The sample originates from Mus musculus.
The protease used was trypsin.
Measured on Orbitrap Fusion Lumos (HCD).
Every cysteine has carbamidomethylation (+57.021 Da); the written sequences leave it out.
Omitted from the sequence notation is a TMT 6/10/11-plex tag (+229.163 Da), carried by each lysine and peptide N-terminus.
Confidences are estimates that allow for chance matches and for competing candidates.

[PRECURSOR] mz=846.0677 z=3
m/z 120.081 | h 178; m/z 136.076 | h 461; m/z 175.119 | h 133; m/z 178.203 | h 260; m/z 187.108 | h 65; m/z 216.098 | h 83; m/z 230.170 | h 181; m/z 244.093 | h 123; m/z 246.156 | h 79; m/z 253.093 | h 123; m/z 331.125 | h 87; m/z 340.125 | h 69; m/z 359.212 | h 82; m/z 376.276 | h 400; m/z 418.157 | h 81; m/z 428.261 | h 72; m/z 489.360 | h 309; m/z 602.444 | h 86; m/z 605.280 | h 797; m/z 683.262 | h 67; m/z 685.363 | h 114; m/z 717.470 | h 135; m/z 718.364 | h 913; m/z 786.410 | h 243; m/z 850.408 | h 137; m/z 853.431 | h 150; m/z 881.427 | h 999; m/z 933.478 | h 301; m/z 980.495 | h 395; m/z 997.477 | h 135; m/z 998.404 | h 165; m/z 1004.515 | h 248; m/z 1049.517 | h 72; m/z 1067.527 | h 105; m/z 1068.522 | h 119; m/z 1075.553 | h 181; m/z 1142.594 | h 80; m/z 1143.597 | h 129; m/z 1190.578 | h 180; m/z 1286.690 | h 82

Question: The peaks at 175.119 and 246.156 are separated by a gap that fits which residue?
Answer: The two peaks differ by 71.037; this matches alanine (A), residue mass 71.037.

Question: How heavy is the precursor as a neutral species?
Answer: (m/z − 1.00728) × 3 = 2535.181 Da.

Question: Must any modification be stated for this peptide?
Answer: Yes. To report: oxidation on M17.

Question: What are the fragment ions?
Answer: 120.081: immonium F; 136.076: immonium Y; 175.119: y1; 187.108: internal VS; 216.098: internal SQ; 230.170: whole tag; 244.093: internal QD; 246.156: y2; 331.125: internal SQD; 359.212: b1; 418.157: internal SSQD; 428.261: y4-64; 605.280: b3; 685.363: y6-64; 718.364: b4; 786.410: y7-64; 850.408: y7; 853.431: a5; 881.427: b5; 933.478: y8-64; 980.495: b6; 997.477: y8; 1004.515: y9-64; 1049.517: b7-18; 1067.527: b7; 1068.522: y9; 1075.553: y10-64; 1190.578: y11-64

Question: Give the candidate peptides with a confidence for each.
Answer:
1. EMDIYVSSQDAAFTQEM(ox)VAR (high)

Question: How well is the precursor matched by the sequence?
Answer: The expected m/z is 846.0681, making the error -0.5 ppm.

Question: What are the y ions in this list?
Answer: y1, y2, y7, y8 and y9.

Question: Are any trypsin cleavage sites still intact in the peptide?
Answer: No missed sites.

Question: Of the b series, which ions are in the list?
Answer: b1, b3, b4, b5, b6 and b7.